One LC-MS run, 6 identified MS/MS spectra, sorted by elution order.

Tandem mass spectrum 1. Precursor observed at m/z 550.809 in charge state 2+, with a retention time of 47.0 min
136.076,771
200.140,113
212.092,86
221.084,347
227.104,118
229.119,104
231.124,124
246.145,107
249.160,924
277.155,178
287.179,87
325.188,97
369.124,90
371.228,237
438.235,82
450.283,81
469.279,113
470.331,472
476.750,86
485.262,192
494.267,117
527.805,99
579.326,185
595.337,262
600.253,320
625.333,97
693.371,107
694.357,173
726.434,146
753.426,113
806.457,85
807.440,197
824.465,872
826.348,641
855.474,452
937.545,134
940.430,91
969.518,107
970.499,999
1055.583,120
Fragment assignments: 136.08 imm. Y | 200.14 internal-AK | 229.12 y2-NH3 | 246.15 y2 | 249.16 a2 | 277.16 b2 | 450.28 internal-LAKH | 469.28 y8(2+) | 476.75 b8-NH3(2+) | 485.26 b8(2+) | 595.34 b5-H2O | 625.33 y5 | 726.43 b6 | 753.43 y6 | 806.46 y7-H2O | 807.44 y7-NH3 | 824.47 y7 | 855.47 b7 | 937.55 y8 | 969.52 b8
Assignment: YLAKHIENI
Chance of being right: 99%
Also possible: none

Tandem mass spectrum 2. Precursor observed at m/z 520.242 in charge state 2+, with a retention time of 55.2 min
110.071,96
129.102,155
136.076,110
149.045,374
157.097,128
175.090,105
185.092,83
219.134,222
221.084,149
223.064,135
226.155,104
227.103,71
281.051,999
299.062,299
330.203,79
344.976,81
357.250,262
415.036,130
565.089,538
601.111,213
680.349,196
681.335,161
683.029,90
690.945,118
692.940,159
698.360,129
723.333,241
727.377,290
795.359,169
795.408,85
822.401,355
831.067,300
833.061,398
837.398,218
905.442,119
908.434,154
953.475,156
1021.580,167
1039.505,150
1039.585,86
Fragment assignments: 136.08 imm. Y | 175.09 a2 | 357.25 y3 | 837.40 y7 | 908.43 y8
Assignment: MASDYDPKL
Chance of being right: 90%
Also possible: none

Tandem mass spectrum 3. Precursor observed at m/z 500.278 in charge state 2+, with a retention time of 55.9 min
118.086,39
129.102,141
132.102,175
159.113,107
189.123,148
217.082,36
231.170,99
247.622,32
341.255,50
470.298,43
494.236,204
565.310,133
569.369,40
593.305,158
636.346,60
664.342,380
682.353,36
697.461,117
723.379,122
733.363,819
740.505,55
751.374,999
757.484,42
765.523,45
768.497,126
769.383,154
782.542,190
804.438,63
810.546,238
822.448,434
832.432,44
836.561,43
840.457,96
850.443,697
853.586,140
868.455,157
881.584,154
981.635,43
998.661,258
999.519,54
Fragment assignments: 132.10 y1 | 231.17 y2 | 247.62 b4-H2O(2+) | 470.30 y5-H2O | 494.24 b4-H2O | 593.31 b5-H2O | 664.34 b6-H2O | 682.35 b6 | 751.37 b7-H2O | 769.38 b7 | 840.46 a8 | 850.44 b8-H2O | 868.46 b8
Assignment: EPERVASVL
Chance of being right: 90%
Also possible: none
Likely interfering peptide: KLVKEVIAV, 2+, precursor 499.84. Ions: 118.09 y1 | 189.12 y2 | 341.26 b3 | 697.46 b6 | 757.48 y7 | 810.55 b7 | 881.58 b8

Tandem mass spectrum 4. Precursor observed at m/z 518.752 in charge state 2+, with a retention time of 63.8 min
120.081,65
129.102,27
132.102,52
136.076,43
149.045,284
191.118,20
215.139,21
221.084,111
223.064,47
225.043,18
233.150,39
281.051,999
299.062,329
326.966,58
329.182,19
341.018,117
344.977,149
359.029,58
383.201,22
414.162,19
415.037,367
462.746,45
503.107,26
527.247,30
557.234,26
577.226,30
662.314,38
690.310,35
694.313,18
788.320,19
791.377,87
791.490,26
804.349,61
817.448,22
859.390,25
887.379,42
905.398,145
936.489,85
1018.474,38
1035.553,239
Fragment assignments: 132.10 y1 | 136.08 imm. Y | 215.14 y2-H2O | 233.15 y2 | 329.18 y3-H2O | 527.25 b5 | 662.31 a6 | 690.31 b6 | 804.35 b7 | 905.40 b8
Assignment: LPDSNYNTL
Chance of being right: 90%
Also possible: none

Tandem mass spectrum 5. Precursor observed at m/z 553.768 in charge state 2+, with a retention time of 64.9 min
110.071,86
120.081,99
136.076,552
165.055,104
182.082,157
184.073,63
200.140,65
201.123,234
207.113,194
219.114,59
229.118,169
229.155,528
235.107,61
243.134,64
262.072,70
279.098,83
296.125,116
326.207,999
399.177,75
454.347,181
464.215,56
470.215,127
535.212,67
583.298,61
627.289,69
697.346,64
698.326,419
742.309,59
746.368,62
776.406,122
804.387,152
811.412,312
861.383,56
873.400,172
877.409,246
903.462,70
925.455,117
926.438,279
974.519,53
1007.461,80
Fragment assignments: 110.07 imm. H | 120.08 imm. F | 136.08 imm. Y | 182.08 y1 | 201.12 a2 | 229.12 b2 | 279.10 y2-NH3 | 296.13 y2 | 399.18 internal-FNH | 470.22 internal-FNHA | 627.29 b5 | 698.33 b6 | 811.41 b7 | 861.38 y7-NH3 | 925.46 b8 | 1007.46 y8
Assignment: VEFNHAINY
Chance of being right: 99%
Also possible: none

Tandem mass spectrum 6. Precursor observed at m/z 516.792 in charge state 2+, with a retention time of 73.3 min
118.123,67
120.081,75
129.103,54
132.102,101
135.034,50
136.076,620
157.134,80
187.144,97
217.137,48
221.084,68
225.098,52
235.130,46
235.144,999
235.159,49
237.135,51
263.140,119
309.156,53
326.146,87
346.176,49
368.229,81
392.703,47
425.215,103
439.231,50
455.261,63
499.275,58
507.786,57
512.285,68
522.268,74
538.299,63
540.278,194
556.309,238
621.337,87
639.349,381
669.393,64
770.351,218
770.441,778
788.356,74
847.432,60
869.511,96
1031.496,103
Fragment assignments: 132.10 y1 | 136.08 imm. Y | 225.10 internal-SH | 235.14 a2 | 237.14 internal-HV | 263.14 b2 | 326.15 internal-TSH | 346.18 b3-H2O | 368.23 y3 | 392.70 b7-H2O(2+) | 425.22 internal-TSHV | 439.23 internal-ITSH | 455.26 y4 | 507.79 precursor-H2O(2+) | 538.30 y5-H2O | 556.31 y5 | 669.39 y6 | 770.44 y7 | 869.51 y8
Assignment: YVTITSHVL
Chance of being right: 99%
Also possible: none

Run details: The biological source of the sample is Homo sapiens. Conditions of this sample: material: primary tumor tissue (rectum); clinical group: rectum adenocarcinoma; extract: HLA class I peptides (W6/32 immunoprecipitation). Note that the peptides were measured with no protease digestion. The mass spectrometer was Orbitrap Ascend.